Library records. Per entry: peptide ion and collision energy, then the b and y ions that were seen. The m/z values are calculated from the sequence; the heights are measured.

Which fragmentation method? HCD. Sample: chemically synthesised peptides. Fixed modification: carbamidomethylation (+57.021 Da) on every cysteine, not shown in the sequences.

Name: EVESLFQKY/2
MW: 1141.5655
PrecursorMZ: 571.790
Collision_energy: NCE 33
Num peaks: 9
182.081 100 y_1
229.118 20 b_2
310.176 65 y_2
358.161 6 b_3
438.235 20 y_3
585.303 42 y_4
698.387 18 y_5
785.419 38 y_6
914.462 35 y_7

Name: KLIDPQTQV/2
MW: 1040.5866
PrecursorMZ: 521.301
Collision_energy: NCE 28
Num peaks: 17
118.086 21 y_1
242.186 8 b_2
246.145 22 y_2
284.179 1 b_5++
347.193 17 y_3
348.208 13 b_6++
355.270 45 b_3
398.732 26 b_7++
462.761 5 b_8++
470.297 100 b_4
475.251 2 y_4
567.350 5 b_5
572.304 28 y_5
687.331 10 y_6
695.409 91 b_6
796.456 45 b_7
924.515 30 b_8

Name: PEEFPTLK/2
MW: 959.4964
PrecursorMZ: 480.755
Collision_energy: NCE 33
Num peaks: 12
147.113 58 y_1
227.103 56 b_2
260.197 29 y_2
356.145 42 b_3
361.245 10 y_3
458.297 100 y_4
503.214 44 b_4
600.266 3 b_5
605.366 36 y_5
701.314 8 b_6
734.408 46 y_6
863.451 86 y_7

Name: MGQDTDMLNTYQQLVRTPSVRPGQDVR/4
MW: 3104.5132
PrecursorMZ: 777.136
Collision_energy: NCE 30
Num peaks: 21
175.119 5 y_1
189.069 5 b_2
274.187 100 y_2
317.128 11 b_3
432.155 9 b_4
533.202 3 b_5
606.328 1 y_11++
612.678 3 y_16+++
648.229 4 b_6
667.033 5 y_17+++
671.347 2 y_6
700.715 11 y_18+++
738.729 33 y_19+++
776.424 27 y_20+++
779.270 1 b_7
820.104 26 y_21+++
858.447 30 y_22+++
892.129 27 y_23+++
930.471 41 y_24+++
973.158 3 y_25+++
992.165 12 y_26+++

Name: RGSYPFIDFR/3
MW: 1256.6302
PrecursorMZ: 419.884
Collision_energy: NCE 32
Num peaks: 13
175.119 9 y_1
214.130 2 b_2
281.143 2 b_5++
301.162 11 b_3
322.187 85 y_2
397.713 2 y_6++
437.214 24 y_3
464.225 100 b_4
550.298 22 y_4
561.278 1 b_5
697.367 16 y_5
708.346 16 b_6
794.420 3 y_6

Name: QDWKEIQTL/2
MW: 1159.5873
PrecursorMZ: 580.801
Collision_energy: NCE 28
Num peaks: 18
132.102 30 y_1
233.150 100 y_2
244.093 19 b_2
361.208 13 y_3
400.701 3 b_6++
430.172 8 b_3
464.730 9 b_7++
474.292 2 y_4
515.254 23 b_8++
558.267 2 b_4
603.335 1 y_5
687.310 9 b_5
731.430 11 y_6
800.394 26 b_6
917.509 20 y_7
928.452 26 b_7
1029.500 4 b_8
1032.536 7 y_8